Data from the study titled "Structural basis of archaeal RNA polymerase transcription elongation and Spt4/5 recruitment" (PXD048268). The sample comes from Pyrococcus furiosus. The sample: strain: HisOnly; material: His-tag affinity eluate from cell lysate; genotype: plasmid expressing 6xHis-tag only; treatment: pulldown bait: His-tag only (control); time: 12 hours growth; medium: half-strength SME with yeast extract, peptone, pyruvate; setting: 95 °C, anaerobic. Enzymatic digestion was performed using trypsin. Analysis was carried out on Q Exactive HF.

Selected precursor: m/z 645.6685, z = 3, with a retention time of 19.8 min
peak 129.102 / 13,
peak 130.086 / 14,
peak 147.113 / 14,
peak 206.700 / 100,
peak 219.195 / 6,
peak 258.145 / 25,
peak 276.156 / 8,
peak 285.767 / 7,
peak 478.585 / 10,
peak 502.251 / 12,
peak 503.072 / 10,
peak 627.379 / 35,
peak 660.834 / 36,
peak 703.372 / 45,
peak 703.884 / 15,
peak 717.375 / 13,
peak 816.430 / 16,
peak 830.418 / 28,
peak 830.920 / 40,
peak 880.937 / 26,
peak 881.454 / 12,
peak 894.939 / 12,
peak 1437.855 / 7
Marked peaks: 129.102: y1-H2O, 130.086: y1-NH3, 147.113: y1, 258.145: y2-H2O, 276.156: y2, 502.251: y4, 660.834: b12++, 717.375: b13++, 830.418: b15++, 830.920: b15++ isotope, 894.939: b16++
Suggested sequence: VPGREEEVRPGNIPEEK
Probability: 0.90
Could also be: none
Modified residues: none
Share of listed intensity explained: 43%
From protein: Vitamin B12-dependent ribonucleoside-diphosphate reductase (rnr, E7FHX6)
Organism: Pyrococcus furiosus
Measured neutral mass: 1933.984 Da